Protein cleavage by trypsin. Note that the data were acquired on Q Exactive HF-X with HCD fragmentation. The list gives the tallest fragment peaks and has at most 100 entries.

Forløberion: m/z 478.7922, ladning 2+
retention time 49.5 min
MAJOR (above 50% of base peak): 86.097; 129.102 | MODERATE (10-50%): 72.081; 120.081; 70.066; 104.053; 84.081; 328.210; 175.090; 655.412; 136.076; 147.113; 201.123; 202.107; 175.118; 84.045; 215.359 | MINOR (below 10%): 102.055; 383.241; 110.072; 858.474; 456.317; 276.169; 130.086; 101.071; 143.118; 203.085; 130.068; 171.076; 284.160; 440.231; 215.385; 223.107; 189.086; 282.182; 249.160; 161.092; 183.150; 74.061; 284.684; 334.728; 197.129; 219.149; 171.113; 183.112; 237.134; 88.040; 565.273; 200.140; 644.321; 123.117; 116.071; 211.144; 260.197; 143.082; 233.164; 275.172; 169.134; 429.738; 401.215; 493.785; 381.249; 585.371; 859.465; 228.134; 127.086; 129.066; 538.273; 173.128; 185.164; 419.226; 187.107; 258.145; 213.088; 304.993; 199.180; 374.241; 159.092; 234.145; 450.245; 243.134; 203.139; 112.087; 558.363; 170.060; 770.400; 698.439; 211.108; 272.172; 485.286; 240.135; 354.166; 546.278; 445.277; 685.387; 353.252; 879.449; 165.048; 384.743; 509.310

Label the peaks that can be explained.
ion	m/z
imm(P)	70.07
imm(V)	72.08
imm(T)	74.06
imm(Q-NH3)	84.05
imm(K-NH3)	84.08
imm(L/I)	86.10
imm(Q)	101.07
y1-H2O	129.10
y1-NH3	130.09
y1	147.11
a2	161.09
b2-H2O	171.08
b2	189.09
y2-NH3	258.15
y2	275.17
internal PLA	282.18
b3-H2O	284.16
y6^2	328.21
y3	374.24
internal PLAV	381.25
y4	445.28
internal PLAVQ	509.31
y5	558.36
y6	655.41

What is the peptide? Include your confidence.
STLPLAVQK
Assignment confidence: 0.99
Other candidates: none in contention